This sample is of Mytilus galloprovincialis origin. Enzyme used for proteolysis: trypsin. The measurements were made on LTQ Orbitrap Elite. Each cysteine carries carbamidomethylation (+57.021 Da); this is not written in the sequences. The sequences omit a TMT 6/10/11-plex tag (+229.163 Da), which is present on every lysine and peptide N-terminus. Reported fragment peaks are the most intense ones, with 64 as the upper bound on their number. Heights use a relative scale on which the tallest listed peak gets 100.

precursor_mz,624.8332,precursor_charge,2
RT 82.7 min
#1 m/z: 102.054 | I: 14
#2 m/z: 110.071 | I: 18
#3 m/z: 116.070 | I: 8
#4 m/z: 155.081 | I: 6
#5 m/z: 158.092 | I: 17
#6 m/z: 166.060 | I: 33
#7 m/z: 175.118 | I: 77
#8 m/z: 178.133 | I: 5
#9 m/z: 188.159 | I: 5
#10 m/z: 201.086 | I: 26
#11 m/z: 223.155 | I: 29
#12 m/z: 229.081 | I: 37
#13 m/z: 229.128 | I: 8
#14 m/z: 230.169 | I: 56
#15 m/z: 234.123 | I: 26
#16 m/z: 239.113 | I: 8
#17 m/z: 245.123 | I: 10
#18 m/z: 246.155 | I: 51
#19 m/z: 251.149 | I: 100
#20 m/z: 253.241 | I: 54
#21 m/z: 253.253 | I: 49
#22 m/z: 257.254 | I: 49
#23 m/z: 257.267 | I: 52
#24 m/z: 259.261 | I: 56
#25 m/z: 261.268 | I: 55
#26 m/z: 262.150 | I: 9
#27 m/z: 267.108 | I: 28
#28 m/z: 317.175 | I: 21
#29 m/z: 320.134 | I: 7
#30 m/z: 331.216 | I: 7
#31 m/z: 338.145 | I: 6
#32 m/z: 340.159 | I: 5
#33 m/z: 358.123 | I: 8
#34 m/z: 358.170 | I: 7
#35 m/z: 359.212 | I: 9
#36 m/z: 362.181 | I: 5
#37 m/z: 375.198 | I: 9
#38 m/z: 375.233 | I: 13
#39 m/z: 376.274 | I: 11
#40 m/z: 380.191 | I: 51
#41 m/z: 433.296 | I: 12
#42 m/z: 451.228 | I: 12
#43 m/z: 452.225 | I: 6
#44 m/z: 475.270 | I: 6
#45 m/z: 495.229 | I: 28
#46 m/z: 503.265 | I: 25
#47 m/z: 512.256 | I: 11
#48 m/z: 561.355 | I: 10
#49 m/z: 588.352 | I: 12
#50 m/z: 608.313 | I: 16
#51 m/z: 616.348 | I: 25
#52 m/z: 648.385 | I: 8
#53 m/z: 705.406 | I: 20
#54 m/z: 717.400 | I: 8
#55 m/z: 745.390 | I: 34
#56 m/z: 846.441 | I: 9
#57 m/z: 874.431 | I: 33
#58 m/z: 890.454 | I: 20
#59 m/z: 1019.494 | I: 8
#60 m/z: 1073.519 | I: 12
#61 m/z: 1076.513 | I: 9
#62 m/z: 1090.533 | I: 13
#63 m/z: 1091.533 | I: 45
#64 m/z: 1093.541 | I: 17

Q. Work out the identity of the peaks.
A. y(1) +R 175.118 | y(2) +S 262.150 | y(3) +I 375.233 | y(8) 890.454 | b(1) +E 359.212 | b(3) +GS 503.265 | b(4) +I 616.348 | b(5) +E 745.390 | b(6) +E 874.431 | y(1)-NH3 158.092 | y(2)-NH3 245.123 | a(1) 331.216 | a(3) 475.270 | a(4) 588.352 | a(5) 717.400 | a(6) 846.441 | immonium E 102.054 | tag ion 230.169

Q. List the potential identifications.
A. EGSIEEISR (almost certain, 99%)

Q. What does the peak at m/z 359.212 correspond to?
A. At m/z 359.212: b(1), corresponding to the first residue (E), charge 1+.

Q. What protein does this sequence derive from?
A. Stromal interaction molecule 1 (MGAL_10B045287, A0A8B6CJQ8), residues 296 to 304 (shared; other genes: 1).